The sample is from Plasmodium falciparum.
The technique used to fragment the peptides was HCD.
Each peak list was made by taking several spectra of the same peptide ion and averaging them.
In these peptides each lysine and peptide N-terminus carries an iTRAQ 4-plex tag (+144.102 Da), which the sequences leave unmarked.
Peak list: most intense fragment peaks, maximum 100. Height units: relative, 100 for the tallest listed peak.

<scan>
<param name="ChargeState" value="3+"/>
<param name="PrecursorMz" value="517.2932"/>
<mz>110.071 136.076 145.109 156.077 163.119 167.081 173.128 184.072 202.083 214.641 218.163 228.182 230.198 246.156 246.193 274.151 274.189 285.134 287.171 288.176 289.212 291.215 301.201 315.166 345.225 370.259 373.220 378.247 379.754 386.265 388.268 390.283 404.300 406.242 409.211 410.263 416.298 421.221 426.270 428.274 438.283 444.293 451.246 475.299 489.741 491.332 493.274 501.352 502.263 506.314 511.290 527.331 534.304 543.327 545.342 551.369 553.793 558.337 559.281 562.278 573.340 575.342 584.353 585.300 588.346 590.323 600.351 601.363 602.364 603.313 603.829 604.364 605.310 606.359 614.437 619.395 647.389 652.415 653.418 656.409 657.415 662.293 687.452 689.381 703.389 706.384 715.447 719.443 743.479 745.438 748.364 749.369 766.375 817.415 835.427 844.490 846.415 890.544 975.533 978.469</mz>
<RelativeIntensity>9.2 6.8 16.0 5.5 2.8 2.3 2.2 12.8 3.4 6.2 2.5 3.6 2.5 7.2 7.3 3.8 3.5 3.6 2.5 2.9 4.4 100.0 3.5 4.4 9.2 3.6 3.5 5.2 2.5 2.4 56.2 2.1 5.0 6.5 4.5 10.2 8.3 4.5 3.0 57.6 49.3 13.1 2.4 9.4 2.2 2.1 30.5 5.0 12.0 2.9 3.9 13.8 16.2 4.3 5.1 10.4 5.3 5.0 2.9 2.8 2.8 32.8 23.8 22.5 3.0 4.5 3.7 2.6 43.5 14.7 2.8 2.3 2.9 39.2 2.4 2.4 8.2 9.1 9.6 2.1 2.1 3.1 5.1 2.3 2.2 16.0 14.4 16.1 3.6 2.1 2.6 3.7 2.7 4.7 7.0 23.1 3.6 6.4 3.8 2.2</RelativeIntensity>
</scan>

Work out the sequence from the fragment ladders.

Precursor: m/z 517.2932; charge: 3+; neutral mass: 1548.858 Da.

y series, read from the C-terminus, starting from water plus a proton (19.018):
y1 291.215: +272.197 = K(+144.10)
y2 428.274: +137.059 = H
y3 575.342: +147.068 = F
y4 706.384: +131.042 = M
y5 835.427: +129.043 = E
Last y ion to whole peptide (MH+): 714.44 = residues left unassigned

The b ladder begins at 1.007 (a proton) and is read from the N-terminus:
b1 246.156: +245.149 = T with the terminal +144.10
b2 345.225: +99.069 = V
b3 444.293: +99.068 = V
b4 545.342: +101.049 = T
b5 602.364: +57.022 = G
b6 715.447: +113.083 = L/I
b7 844.490: +129.043 = E
b8 975.533: +131.043 = M
MH+ - H2O - last b ion: 556.32 = residues left unassigned

It matches TVVTGIEMFHK, which is 1548.858 Da by calculation. The masses do not tell L from I, so that choice is not read from the ladders.

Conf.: firm, 99%
Annotation:
110.071  imm. H
145.109  intact tag
214.641  y2++
218.163  a1
246.156  b1
274.189  y1-NH3
285.134  internal-FH
288.176  y3++
291.215  y1
345.225  b2
409.211  y5-H2O++
410.263  y2-H2O
416.298  a3
428.274  y2
444.293  b3
511.290  precursor-H2O+++
527.331  b4-H2O
545.342  b4
553.793  y8++
575.342  y3
584.353  b5-H2O
602.364  b5
687.452  a6
706.384  y4
715.447  b6
817.415  y5-H2O
835.427  y5
844.490  b7
975.533  b8